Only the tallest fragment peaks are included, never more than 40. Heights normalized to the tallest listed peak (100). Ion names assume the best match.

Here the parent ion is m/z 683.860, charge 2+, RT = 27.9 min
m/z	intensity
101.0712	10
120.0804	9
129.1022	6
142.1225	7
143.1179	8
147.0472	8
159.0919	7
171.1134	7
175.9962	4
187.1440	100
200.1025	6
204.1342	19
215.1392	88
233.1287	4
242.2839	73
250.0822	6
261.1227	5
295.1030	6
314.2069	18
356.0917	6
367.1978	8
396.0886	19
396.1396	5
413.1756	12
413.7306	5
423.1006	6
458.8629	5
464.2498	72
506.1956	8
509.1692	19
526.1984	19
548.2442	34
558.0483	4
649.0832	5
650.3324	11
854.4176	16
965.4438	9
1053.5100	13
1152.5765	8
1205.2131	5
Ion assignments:
y2: 204.1342
y3: 367.1978
y4: 464.2498
y5: 650.3324
y7: 854.4176
y9: 1053.5100
y10: 1152.5765
b2: 215.1392
b3: 314.2069
y1-H2O: 129.1022
y8-NH3: 965.4438
a2: 187.1440
internal VA-CO: 143.1179
internal VA: 171.1134
internal AQ: 200.1025
internal PY-CO: 233.1287
internal PY: 261.1227
imm. Q: 101.0712
imm. F: 120.0804
imm. W: 159.0919
Call: TLVAQGFWPYGK
Assignment confidence: 0.99
Runners-up: none in contention
PTMs: none
Calculated monoisotopic mass: 1365.7081 Da
Intensity explained: 63%
Bond coverage: 7 of 11
Observed mass: 1365.705 Da
Stretches of unproven order: T1-L2, A4-Q5, G6-F7, G11-K12

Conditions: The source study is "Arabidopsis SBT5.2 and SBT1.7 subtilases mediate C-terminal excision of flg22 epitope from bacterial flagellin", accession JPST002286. The sample: organism: Arabidopsis thaliana; strain: Columbia; material: native 2D gel piece of submerged culture medium; genotype: wild type; medium: B5 liquid medium with 1% sucrose; extract: in-gel Lys-C/trypsin digest. The digestion used trypsin. Fragment spectra were generated by HCD and measured on Q Exactive.